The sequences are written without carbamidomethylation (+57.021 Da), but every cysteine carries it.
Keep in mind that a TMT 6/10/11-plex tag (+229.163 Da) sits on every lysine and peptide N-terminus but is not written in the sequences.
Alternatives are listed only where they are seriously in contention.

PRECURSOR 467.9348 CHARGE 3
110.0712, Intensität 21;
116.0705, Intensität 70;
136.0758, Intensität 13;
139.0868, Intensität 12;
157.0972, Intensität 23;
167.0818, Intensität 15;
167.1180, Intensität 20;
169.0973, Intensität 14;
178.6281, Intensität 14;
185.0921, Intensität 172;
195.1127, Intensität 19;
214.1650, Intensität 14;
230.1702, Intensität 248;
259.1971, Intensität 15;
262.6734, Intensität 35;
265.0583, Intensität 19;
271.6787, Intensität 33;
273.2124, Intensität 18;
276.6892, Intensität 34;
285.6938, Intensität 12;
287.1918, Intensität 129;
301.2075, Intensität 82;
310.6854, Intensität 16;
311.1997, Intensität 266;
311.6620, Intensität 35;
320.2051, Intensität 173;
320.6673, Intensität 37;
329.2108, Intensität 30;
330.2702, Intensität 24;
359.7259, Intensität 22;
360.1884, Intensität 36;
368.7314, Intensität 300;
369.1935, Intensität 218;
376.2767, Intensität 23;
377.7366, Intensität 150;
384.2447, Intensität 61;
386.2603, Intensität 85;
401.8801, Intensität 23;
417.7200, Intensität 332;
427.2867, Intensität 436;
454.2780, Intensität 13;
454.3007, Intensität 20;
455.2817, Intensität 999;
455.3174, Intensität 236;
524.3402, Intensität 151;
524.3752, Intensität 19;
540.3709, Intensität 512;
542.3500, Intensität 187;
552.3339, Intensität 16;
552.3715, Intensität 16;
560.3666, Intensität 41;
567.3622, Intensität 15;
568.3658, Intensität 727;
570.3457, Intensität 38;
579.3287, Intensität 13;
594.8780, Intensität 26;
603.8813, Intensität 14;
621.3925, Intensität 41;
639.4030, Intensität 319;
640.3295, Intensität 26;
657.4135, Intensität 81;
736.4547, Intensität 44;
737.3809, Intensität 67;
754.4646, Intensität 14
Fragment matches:
y1 +P	116.0705
y3 +KS[Phospho]	640.3295
y3 2+	320.6673
y4 +P	737.3809
y4 2+	369.1935
y5 2+ +P	417.7200
b1 +G	287.1918
b2 +P	384.2447
b3 +A	455.2817
b4 +L	568.3658
b7 2+ +PPK	560.3666
y2-H3PO4	185.0921
y2-H2O	265.0583
y3-H3PO4	542.3500
y3-H3PO4 2+	271.6787
y3-H2O 2+	311.6620
y4-H3PO4	639.4030
y4-H3PO4 2+	320.2051
y4-H2O 2+	360.1884
y5-H3PO4	736.4547
y5-H3PO4 2+	368.7314
b8-H3PO4 2+	594.8780
a1	259.1971
a3	427.2867
a4	540.3709
int(PP-CO)	167.1180
int(PA)	169.0973
int(PP)	195.1127
int(PK)	455.3174
int(PPK)	552.3715
tag ion	230.1702
Putative peptide: GPALPPKS[Phospho]P
Match probability: 0.99
Other candidates: none
Molecular formula: C56[13C]8H107N12[15N]2O18P
Calculated mass: 1400.7834 Da
Precursor mass error: -0.6 ppm
Share of listed intensity explained: 80%
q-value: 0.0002
Stretches of unproven order: none

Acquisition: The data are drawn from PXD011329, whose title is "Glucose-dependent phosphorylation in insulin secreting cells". The sample was sourced from Rattus norvegicus. The study asks how glucose stimulation changes protein phosphorylation and kinase activity over time in insulin-secreting rat beta-cells. INS-1E cells were exposed to high glucose (16.7 mM) or kept at low glucose (2.5 mM) for 5, 30 and 60 min. Samples were TMT10plex-multiplexed, so each run holds several conditions, and both phospho-enriched and non-enriched fractions were analysed. Conditions of this sample: strain: INS-1E; material: cell lysate; medium: Krebs-Ringer bicarbonate HEPES buffer; extract: TiO2 phosphopeptide-enriched; multiplexed conditions: high glucose 16.7 mM and low glucose 2.5 mM at 5, 30 and 60 min. The protease used was trypsin. MS instrument: LTQ Orbitrap Elite.